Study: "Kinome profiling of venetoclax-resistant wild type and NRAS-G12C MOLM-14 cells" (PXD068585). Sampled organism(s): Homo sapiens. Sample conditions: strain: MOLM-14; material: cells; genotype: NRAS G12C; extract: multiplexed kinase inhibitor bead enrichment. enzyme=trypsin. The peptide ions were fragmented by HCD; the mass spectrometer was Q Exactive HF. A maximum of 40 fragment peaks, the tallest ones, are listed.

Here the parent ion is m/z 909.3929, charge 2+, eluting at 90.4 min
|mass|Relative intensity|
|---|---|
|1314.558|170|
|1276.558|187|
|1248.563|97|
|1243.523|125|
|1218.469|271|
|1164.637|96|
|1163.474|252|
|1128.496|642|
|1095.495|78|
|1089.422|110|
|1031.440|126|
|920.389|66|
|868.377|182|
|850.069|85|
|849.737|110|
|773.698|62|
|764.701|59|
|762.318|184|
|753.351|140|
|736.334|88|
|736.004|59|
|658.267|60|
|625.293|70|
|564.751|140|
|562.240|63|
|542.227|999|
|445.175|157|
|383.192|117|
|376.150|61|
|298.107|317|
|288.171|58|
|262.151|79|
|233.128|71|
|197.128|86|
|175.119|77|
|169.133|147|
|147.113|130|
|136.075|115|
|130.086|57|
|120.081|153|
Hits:
- YNFHGTAEQDLPFC[Trioxidation]K	0.85
- something else	0.15
Matched intensity: 42%
Observed mass: 1816.771 Da
Stretches of unproven order: Y1-H4, G5-E8, Q9-D10
Assigned peaks:
m/z 542.23: y4+
m/z 298.11: y2+
m/z 1163.47: b10+
m/z 1276.56: b11+
m/z 445.18: y3+
m/z 120.08: imm. F
m/z 147.11: y1+
m/z 136.08: imm. Y
m/z 1248.56: a11+
m/z 920.39: b8+
m/z 562.24: b4+
m/z 130.09: y1-NH3+